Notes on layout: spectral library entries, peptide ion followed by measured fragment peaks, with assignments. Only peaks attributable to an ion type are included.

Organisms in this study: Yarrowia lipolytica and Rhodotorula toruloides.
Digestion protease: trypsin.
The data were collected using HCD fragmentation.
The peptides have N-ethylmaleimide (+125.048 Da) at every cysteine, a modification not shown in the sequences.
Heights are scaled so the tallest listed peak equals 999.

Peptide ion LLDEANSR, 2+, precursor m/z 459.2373
175.119/20 "y1";
199.181/458 "a2";
201.123/10 "int. LD-28";
217.082/15 "int. DE-28";
227.176/127 "b2";
229.119/14 "int. LD";
245.077/22 "int. DE";
262.152/11 "y2";
342.204/36 "b3";
359.168/11 "y3-17";
376.195/40 "y3";
402.696/20 "y7^2+";
447.232/123 "y4";
450.234/10 "prec-18^2+";
558.264/13 "y5-18";
576.274/204 "y5";
673.293/26 "y6-18";
674.275/26 "y6-17";
691.301/999 "y6";
786.376/16 "y7-18";
804.385/228 "y7"
Confidence in the match: 99%

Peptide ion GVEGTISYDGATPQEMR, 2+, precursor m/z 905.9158
129.101/53 "a2";
157.095/58 "b2";
175.118/25 "y1";
270.108/33 "int. EGT-18";
286.139/31 "b3";
288.116/22 "int. EGT";
306.157/38 "y2";
416.210/32 "a5";
426.197/104 "b5-18";
444.204/57 "b5";
529.294/27 "a6";
539.281/143 "b6-18";
557.286/23 "b6";
626.308/39 "b7-18";
643.282/27 "y5-17";
660.312/314 "y5";
761.360/192 "y6";
832.400/44 "y7";
889.418/372 "y8";
896.911/57 "prec-18^2+";
1004.445/303 "y9";
1167.508/319 "y10";
1254.538/999 "y11";
1367.623/225 "y12";
1525.691/49 "y14"
Confidence in the match: 99%

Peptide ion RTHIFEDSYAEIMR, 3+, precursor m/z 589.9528
110.070/66 "immonium H";
120.080/385 "immonium F";
136.075/424 "immonium Y";
175.118/147 "y1";
254.652/196 "b4^2+";
277.117/78 "int. FE";
306.158/121 "y2";
328.186/131 "b5^2+";
391.694/55 "y6^2+";
392.707/290 "b6^2+";
395.214/625 "b3";
419.242/215 "y3";
450.221/526 "b7^2+";
480.303/157 "a4";
484.732/343 "b8-18^2+";
493.737/369 "b8^2+";
508.298/490 "b4";
548.285/395 "y4";
566.262/134 "b9-18^2+";
575.266/59 "b9^2+";
583.949/195 "prec-18^3+";
610.786/84 "b10^2+";
619.322/999 "y5";
638.336/339 "b5-17";
655.365/139 "b5";
675.314/103 "b11^2+";
782.385/345 "y6";
784.409/111 "b6";
869.418/356 "y7";
899.436/197 "b7";
968.459/160 "b8-18";
984.445/508 "y8";
986.467/267 "b8";
1095.473/93 "y9-18";
1113.487/402 "y9";
1149.529/88 "b9";
1260.550/213 "y10"
Confidence in the match: 99%

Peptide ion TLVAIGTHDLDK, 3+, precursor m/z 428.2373
110.071/14 "immonium H";
129.102/26 "y1-18";
130.086/32 "y1-17";
143.117/153 "int. VA-28";
147.112/51 "y1";
157.133/143 "int. AI-28";
171.112/128 "int. VA";
185.128/25 "int. AI";
185.164/51 "int. LV-28";
187.144/999 "a2";
197.127/12 "b2-18";
213.160/22 "int. LV";
215.139/229 "b2";
253.093/19 "int. HD";
262.139/29 "y2";
284.197/23 "int. LVA";
296.135/12 "int. GTH";
314.159/13 "y5^2+";
314.207/18 "b3";
364.682/23 "y6^2+";
375.223/37 "y3";
384.187/16 "y7-18^2+";
393.193/109 "y7^2+";
411.162/47 "int. GTHD";
440.729/60 "y8-18^2+";
449.735/266 "y8^2+";
476.248/38 "y9-18^2+";
481.204/24 "int. HDLD";
485.253/220 "y9^2+";
490.249/55 "y4";
525.783/24 "y10-18^2+";
534.787/170 "y10^2+";
627.309/84 "y5";
728.355/69 "y6";
767.366/49 "y7-18";
785.376/516 "y7";
880.448/27 "y8-18";
898.459/237 "y8";
951.488/14 "y9-18";
969.496/135 "y9"
Confidence in the match: 99%

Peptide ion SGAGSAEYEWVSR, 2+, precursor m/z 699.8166
117.065/65 "a2";
131.080/101 "int. SA-28";
145.059/213 "b2";
159.077/83 "int. SA";
175.118/168 "y1";
198.086/117 "b3-18";
216.096/221 "b3";
262.149/271 "y2";
273.116/102 "b4";
342.139/134 "b5-18";
360.148/77 "b5";
361.220/104 "y3";
413.180/139 "b6-18";
547.294/347 "y4";
676.339/220 "y5";
690.814/369 "prec-18^2+";
839.400/795 "y6";
968.443/999 "y7";
1039.480/883 "y8";
1126.512/448 "y9";
1165.527/89 "y10-18";
1183.532/750 "y10";
1254.576/79 "y11"
Confidence in the match: 99%